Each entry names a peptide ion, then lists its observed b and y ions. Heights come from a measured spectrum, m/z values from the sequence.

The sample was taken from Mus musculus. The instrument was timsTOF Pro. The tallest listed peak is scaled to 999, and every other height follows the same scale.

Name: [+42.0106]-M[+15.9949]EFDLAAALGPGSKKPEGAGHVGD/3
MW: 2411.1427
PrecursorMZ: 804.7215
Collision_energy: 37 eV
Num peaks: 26
319.10 803 b2
466.16 196 b3
483.74 437 y10 2+
484.22 473 y5
581.19 616 b4
612.27 598 y7
668.34 508 y14 2+
694.28 366 b5
696.85 955 y15 2+
753.39 776 y16 2+
765.31 473 b6
787.90 544 b15 2+
788.91 669 y17 2+
824.43 553 y18 2+
836.35 321 b7
838.37 963 y9
859.94 678 y19 2+
907.39 535 b8
916.49 999 y20 2+
964.97 446 b19 2+
966.46 196 y10
974.00 856 y21 2+
993.49 321 b20 2+
1020.47 392 b9
1047.53 633 y22 2+
1062.01 508 b21 2+

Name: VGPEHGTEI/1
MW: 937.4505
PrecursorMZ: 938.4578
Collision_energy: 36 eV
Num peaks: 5
520.25 482 b5
556.27 999 y5
678.32 623 b7
782.37 306 y7
807.36 294 b8

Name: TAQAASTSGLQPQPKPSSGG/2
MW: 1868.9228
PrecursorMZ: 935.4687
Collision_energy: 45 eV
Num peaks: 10
404.18 882 y5
443.22 688 b5
532.27 389 y6
629.33 934 y7
631.30 999 b7
757.38 117 y8
854.44 934 y9
888.44 441 b10
982.50 571 y10
1016.50 311 b11

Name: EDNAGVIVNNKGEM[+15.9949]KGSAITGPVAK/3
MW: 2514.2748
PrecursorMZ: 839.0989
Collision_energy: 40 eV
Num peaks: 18
422.25 529 y9 2+
430.16 329 b4
487.18 787 b5
572.34 646 y6
586.25 470 b6
681.36 552 y14 2+
685.42 646 y7
699.33 599 b7
756.46 999 y8
859.45 928 y17 2+
900.51 588 y10
908.98 811 y18 2+
912.44 235 b9
965.52 635 y19 2+
972.48 905 b19 2+
1015.06 118 y20 2+
1043.57 353 y21 2+
1051.51 670 b21 2+

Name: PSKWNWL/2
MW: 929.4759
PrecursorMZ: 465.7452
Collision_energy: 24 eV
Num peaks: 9
313.19 999 b3
318.18 458 y2
432.22 483 y3
499.27 641 b4
613.31 682 b5
618.30 358 y4
746.40 425 y5
799.39 383 b6
833.43 858 y6

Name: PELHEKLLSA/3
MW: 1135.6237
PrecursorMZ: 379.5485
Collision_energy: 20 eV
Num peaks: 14
367.70 560 b6 2+
399.23 331 y7 2+
424.24 539 b7 2+
455.77 323 y8 2+
477.25 251 b4
480.78 999 b8 2+
520.29 604 y9 2+
524.30 424 b9 2+
531.35 489 y5
606.29 352 b5
660.39 367 y6
734.38 381 b6
797.45 726 y7
847.47 338 b7

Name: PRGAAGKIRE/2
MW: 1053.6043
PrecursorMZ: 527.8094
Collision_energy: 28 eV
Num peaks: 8
382.22 700 b4
417.25 298 y3
510.28 804 b6
545.34 714 y4
638.37 675 b7
673.40 753 y6
744.44 246 y7
801.46 999 y8